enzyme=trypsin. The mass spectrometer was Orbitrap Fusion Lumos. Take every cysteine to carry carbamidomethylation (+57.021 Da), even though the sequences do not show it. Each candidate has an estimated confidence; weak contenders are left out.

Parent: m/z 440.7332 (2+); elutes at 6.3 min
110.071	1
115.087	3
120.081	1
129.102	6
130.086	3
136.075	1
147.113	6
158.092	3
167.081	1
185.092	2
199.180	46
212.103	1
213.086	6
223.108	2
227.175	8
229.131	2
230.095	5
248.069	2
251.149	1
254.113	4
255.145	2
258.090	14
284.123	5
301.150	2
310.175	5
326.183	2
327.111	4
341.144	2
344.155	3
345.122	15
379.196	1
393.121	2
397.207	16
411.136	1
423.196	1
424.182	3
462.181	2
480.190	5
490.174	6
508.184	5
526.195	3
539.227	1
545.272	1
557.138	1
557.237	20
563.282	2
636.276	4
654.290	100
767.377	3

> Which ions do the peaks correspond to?
147.113 is y1; 310.175 is y2; 397.207 is y3; 557.237 is y4; 654.290 is y5; 767.377 is y6; 227.175 is b2; 129.102 is y1-H2O; 130.086 is y1-NH3; 379.196 is y3-H2O; 539.227 is y4-H2O; 636.276 is y5-H2O; 199.180 is a2; 230.095 is int PC-CO; 248.069 is int CS; 258.090 is int PC; 327.111 is int PCS-H2O; 345.122 is int PCS; 393.121 is int CSY-H2O; 411.136 is int CSY; 508.184 is int PCSY; 136.075 is immonium Y

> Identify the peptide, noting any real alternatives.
{"LLPCSYK": 0.99}

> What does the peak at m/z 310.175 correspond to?
The annotation at m/z 310.175 is y2, which stands for the last 2 residues (YK), charge 1+.